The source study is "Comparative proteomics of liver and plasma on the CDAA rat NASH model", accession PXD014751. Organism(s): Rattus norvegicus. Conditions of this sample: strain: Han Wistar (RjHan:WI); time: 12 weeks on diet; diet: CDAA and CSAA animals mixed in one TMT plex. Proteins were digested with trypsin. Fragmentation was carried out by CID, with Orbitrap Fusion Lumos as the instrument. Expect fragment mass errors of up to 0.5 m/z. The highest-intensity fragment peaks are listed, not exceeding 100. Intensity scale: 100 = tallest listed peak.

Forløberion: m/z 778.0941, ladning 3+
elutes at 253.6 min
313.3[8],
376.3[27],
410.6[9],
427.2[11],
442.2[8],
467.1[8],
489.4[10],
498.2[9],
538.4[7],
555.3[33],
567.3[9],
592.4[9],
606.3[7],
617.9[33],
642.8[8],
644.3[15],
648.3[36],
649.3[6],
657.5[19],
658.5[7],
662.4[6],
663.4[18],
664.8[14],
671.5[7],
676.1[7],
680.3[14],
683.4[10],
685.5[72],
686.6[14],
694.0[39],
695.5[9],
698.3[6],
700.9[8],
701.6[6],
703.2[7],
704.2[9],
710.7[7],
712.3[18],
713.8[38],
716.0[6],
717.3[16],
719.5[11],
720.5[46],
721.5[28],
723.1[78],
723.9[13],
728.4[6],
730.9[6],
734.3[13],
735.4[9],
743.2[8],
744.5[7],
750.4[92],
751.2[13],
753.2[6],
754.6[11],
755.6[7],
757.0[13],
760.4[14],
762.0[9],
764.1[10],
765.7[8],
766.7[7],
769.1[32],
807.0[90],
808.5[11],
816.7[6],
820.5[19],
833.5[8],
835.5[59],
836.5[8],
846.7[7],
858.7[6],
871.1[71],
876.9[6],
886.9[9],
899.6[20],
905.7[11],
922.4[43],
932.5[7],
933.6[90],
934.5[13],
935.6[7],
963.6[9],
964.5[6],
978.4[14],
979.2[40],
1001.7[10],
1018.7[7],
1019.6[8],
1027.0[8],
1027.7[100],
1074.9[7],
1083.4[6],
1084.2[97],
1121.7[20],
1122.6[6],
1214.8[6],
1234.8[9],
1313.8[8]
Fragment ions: y5 592.4; y6 +A 663.4; y7 +G 720.5; y8 +L 833.5; b5 820.5; b6 +I 933.6; b9^2+ +PQE 644.3; b10^2+ +V 694.0; b11^2+ +I 750.4; b12^2+ +L 807.0; b13^2+ +G 835.5; b14^2+ +A 871.1; b15^2+ +G 899.6; b16^2+ +Q 963.6; b17^2+ +Q 1027.7; b18^2+ +L 1084.2; b2-18 427.2; b17-18^2+ 1018.7; b6 isotope 934.5
Rank 1: [+229.1629]-SQEFVIPQEVILGAGQQLF, probability 0.90
Molecular formula: C105[13C]4H171N24[15N]O31 | Calculated mass: 2331.2677 Da | Mass error: -3.1 ppm | Neutral mass: 2331.260 Da | Cleavage: one end was not made by the enzyme | Stretches of unproven order: S1-V5, P7-E9